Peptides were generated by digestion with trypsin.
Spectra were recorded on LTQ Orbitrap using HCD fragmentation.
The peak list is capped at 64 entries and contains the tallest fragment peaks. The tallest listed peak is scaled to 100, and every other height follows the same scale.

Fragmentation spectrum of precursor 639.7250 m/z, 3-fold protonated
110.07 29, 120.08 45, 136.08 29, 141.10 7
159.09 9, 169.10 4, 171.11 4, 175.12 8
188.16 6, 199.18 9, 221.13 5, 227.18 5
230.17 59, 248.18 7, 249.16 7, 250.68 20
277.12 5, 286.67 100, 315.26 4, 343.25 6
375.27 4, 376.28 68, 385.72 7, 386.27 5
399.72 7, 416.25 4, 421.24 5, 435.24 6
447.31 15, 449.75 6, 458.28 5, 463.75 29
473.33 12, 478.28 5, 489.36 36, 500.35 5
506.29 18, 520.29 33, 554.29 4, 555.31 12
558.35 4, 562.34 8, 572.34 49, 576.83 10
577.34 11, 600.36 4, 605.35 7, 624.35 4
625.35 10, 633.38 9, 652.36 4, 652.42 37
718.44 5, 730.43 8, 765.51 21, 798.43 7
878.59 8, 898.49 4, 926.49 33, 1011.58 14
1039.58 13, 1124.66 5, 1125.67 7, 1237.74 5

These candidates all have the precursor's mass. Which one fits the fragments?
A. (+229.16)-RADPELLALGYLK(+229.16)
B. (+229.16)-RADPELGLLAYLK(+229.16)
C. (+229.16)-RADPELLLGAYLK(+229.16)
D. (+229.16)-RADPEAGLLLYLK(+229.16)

Which one? D, (+229.16)-RADPEAGLLLYLK(+229.16). b and y ions matched: 9 for A, 9 for B, 9 for C and 17 for D.

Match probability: 0.99
Peak assignments: 136.08 [Y immonium], 171.11 [internal-GL], 199.18 [internal-LL-CO], 227.18 [internal-LL], 230.17 [cleaved tag], 286.67 [b3++], 376.28 [y1+], 386.27 [b1+], 399.72 [b5++], 435.24 [b6++], 463.75 [b7++], 489.36 [y2+], 520.29 [b8++], 555.31 [b3-NH3+], 572.34 [b3+], 576.83 [b9++], 577.34 [b9++ 13C], 633.38 [b10++], 652.36 [b4-NH3+], 652.42 [y3+], 765.51 [y4+], 798.43 [b5+], 878.59 [y5+], 926.49 [b7+], 1011.58 [a8+], 1039.58 [b8+]